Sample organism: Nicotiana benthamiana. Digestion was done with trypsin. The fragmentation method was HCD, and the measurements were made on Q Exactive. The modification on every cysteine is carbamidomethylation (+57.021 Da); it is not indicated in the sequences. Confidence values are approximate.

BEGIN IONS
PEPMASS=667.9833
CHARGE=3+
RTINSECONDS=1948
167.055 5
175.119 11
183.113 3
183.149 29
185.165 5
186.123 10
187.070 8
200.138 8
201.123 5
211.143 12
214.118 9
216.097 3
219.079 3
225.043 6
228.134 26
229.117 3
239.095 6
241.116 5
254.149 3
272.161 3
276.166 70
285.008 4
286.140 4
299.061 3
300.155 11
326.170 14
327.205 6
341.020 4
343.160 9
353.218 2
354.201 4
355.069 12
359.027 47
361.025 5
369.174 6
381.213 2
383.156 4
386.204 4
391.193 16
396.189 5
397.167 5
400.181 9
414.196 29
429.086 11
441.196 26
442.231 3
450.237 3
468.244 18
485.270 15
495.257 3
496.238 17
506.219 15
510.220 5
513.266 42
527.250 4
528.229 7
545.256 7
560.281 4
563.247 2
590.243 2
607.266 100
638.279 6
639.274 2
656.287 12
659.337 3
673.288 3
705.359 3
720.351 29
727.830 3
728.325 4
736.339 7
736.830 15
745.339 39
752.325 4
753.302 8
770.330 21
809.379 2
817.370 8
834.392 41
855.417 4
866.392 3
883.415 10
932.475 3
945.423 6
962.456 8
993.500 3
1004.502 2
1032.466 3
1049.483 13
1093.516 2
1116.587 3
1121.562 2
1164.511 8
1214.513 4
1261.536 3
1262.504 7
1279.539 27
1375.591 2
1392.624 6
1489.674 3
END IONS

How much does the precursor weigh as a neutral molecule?
From (m/z − 1.00728) × 3 we get 2000.928 Da.

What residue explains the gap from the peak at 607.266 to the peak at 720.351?
The spacing of 113.085 matches leucine or isoleucine (L/I), whose residue mass is 113.084.

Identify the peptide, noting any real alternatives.
ADLNVPLDDSQNITDDTR [almost certain, 99%]

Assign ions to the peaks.
y1: 175.119
internal-PL-CO: 183.149
internal-NV-CO: 186.123
b2: 187.070
internal-LN-CO: 200.138
internal-DL-CO: 201.123
internal-PL: 211.143
internal-NV: 214.118
internal-SQ: 216.097
internal-LN: 228.134
internal-DL: 229.117
a3: 272.161
y2: 276.166
b3: 300.155
internal-PLD: 326.170
internal-DLN: 343.160
a4: 386.204
y3: 391.193
b4-H2O: 396.189
b4-NH3: 397.167
b4: 414.196
internal-PLDD: 441.196
internal-DLNV: 442.231
a5: 485.270
b5-H2O: 495.257
b5-NH3: 496.238
y4: 506.219
b5: 513.266
internal-PLDDS: 528.229
y5-NH3: 590.243
y5: 607.266
internal-PLDDSQ: 656.287
y6: 720.351
y13-H2O++: 736.339
y13-NH3++: 736.830
y13++: 745.339
y7-NH3: 817.370
y7: 834.392
y8-NH3: 945.423
y8: 962.456
y9-NH3: 1032.466
y9: 1049.483
y10: 1164.511
y11-H2O: 1261.536
y11-NH3: 1262.504
y11: 1279.539
y12-NH3: 1375.591
y12: 1392.624
y13: 1489.674